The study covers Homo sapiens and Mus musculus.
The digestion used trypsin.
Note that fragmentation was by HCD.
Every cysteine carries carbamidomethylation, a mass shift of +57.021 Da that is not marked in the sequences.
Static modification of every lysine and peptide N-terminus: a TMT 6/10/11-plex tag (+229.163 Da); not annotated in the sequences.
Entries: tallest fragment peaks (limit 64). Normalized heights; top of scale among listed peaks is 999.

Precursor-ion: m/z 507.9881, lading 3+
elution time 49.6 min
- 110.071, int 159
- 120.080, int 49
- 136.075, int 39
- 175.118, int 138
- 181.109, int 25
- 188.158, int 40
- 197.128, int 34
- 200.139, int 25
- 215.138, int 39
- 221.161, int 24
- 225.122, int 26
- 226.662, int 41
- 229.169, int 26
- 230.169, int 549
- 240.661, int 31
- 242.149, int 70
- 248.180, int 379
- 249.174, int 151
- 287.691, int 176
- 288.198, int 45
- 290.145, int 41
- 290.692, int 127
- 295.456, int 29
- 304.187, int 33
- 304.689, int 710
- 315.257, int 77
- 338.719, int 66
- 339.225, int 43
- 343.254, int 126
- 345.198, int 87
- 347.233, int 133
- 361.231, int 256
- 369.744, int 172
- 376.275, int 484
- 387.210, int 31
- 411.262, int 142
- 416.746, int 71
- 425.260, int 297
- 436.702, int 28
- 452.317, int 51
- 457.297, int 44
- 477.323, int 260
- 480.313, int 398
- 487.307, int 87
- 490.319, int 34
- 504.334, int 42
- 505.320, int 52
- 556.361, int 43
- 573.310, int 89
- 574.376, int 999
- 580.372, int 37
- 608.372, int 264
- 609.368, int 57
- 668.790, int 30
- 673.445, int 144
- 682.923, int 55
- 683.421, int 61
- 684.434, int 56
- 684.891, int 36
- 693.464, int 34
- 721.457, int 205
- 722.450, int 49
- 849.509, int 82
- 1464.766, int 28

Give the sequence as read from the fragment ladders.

The precursor's neutral mass is 1520.942 Da, given m/z 507.9881 and charge 3+.

The y ions, taken from the C-terminus, build up from water plus a proton (19.018):
y1 376.275: +357.257 = K(+229.16)
y2 477.323: +101.048 = T
y3 574.376: +97.053 = P
y4 673.445: +99.069 = V
Mass difference, last y ion to MH+: 848.50 = an open gap

b ladder as read from the N-terminus, with a proton (1.007) as the base:
b1 343.254: +342.247 = L/I with the terminal +229.16
b2 480.313: +137.059 = H
b3 608.372: +128.059 = Q
b4 721.457: +113.085 = L/I
b5 849.509: +128.052 = Q

matched_peptide = LHQLQVPTK; calculated_mass = 1520.944 Da. Caveat: nothing in these steps tells L from I.

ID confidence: 99%
Matched peaks:
574.376	y(3)
304.689	b(3)++
230.169	cleaved tag
376.275	y(1)
480.313	b(2)
425.260	b(5)++
608.372	b(3)
477.323	y(2)
361.231	b(4)++
721.457	b(4)
287.691	y(3)++
110.071	imm H
673.445	y(4)
343.254	b(1)
849.509	b(5)
315.257	a(1)
416.746	b(5)-NH3++
242.149	int QL
452.317	a(2)
556.361	y(3)-H2O
580.372	a(3)
197.128	int VP
693.464	a(4)
240.661	b(2)++